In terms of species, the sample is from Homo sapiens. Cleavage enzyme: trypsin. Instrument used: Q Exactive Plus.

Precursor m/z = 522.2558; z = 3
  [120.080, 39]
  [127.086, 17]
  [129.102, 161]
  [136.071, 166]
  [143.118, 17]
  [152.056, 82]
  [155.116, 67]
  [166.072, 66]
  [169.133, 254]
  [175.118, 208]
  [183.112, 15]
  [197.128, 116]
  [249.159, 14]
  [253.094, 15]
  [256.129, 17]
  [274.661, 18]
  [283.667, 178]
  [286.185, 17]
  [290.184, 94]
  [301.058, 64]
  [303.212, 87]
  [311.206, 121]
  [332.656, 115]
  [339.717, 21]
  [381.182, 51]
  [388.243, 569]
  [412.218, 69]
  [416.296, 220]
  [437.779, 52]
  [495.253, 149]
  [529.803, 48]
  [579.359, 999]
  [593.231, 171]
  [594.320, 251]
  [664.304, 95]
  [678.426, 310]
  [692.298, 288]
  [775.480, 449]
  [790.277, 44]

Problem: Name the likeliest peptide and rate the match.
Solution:
- S(ph)IKS(ph)DVPVYLKR - high, 99%

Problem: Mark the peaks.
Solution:
  175.12 y1
  303.21 y2
  416.30 y3
  579.36 y4
  290.18 y4^2
  678.43 y5
  339.72 y5^2
  775.48 y6
  388.24 y6^2
  437.78 y7^2
  790.28 b6
  286.19 y2-NH3
  529.80 y9-H3PO4^2
  183.11 b2-H3PO4
  311.21 b3-H3PO4
  593.23 b5-H3PO4
  692.30 b6-H3PO4
  253.09 a2
  169.13 internal-VP-CO
  197.13 internal-VP

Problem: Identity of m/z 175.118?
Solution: m/z: 175.118 | Ion: y1 | Description: the last residue (R), charge 1+

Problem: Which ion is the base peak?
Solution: What appears at m/z 579.359 is y4, namely the last 4 residues (YLKR), charge 1+.

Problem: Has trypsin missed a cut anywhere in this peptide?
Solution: missed=2; after K3 and K11.